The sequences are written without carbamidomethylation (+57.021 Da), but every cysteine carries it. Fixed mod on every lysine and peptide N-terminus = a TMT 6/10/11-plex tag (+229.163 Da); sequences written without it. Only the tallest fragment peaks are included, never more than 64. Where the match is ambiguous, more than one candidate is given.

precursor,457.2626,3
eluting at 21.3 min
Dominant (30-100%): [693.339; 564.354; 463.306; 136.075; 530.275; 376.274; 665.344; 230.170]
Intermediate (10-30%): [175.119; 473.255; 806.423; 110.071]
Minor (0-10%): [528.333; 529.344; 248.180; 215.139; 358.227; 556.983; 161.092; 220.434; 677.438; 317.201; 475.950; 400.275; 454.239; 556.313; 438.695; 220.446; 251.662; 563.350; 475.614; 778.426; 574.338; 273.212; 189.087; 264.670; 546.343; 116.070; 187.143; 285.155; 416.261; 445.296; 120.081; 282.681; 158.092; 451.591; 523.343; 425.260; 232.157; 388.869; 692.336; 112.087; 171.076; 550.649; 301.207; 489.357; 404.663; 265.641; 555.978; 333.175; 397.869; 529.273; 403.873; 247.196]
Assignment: QDGYITSK (99%)
Mods: only the fixed ones | Formula: C55[13C]8H102N12[15N]2O19 | Theoretical neutral mass: 1368.7655 Da | Precursor mass error: +0.4 ppm | Bond coverage: 7 of 7 | Observed mass: 1368.766 Da
Fragment annotation: Y immonium (136.075), int TS-28 (161.092), int TS-18 (171.076), int IT-28 (187.143), int TS (189.087), int IT (215.139), tag ion (230.170), y2^2 (232.157), y3^2 (282.681), b1 (358.227), y1 (376.274), y2-18 (445.296), y2 (463.306), b2 (473.255), b3 (530.275), y3-18 (546.343), y3 (564.354), a4 (665.344), y4 (677.438), b4 (693.339), a5 (778.426), b5 (806.423)

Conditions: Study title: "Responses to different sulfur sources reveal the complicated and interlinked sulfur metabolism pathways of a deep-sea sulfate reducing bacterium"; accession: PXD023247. The material is from Oceanidesulfovibrio marinus. The sample: run type: fraction series; strain: CS1; material: cells. The digestion used trypsin. How were the spectra acquired? On Q Exactive Plus, using HCD.